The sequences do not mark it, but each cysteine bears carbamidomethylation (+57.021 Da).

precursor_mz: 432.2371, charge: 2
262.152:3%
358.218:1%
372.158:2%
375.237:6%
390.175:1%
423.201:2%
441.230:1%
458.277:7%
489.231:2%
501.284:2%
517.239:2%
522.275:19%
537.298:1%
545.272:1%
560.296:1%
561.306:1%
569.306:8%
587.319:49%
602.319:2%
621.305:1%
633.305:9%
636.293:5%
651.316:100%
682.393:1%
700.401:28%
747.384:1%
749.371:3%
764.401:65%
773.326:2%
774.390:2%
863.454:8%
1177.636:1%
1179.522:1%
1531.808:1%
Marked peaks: {"262.152": "y2+", "375.237": "y3+", "522.275": "y4+", "651.316": "y5+", "764.401": "y6+", "602.319": "b5+", "458.277": "y4-CH4SO+", "587.319": "y5-CH4SO+", "633.305": "y5-H2O+", "700.401": "y6-CH4SO+"}
Peptide call: VLEM(ox)LSR 99%
Mods: oxidation on M4 | Calculated mass: 862.4582 Da | Intensity explained: 85% | Bonds covered: 5 of 6 | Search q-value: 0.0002 | From protein: Uridine kinase (AM587_10009335, W2JTM8) | Taxon: Phytophthora nicotianae | Measured neutral mass: 862.460 Da

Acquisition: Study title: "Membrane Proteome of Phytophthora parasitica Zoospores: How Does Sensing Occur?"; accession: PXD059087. Taxonomy: Phytophthora nicotianae. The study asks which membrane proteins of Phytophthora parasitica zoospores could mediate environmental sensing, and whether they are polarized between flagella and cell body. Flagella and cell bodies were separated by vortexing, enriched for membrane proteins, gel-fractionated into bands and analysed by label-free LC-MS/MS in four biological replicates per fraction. Experimental condition: material: zoospore flagella membrane fraction; time: zoospore stage; medium: V8 liquid medium, then 2% water agar for 7 days, zoospores released in water; extract: membrane-enriched (Mem-PER), SDS-PAGE gel band in-gel tryptic digest. Protein digestion was performed with trypsin. Instrument for these spectra: timsTOF Pro.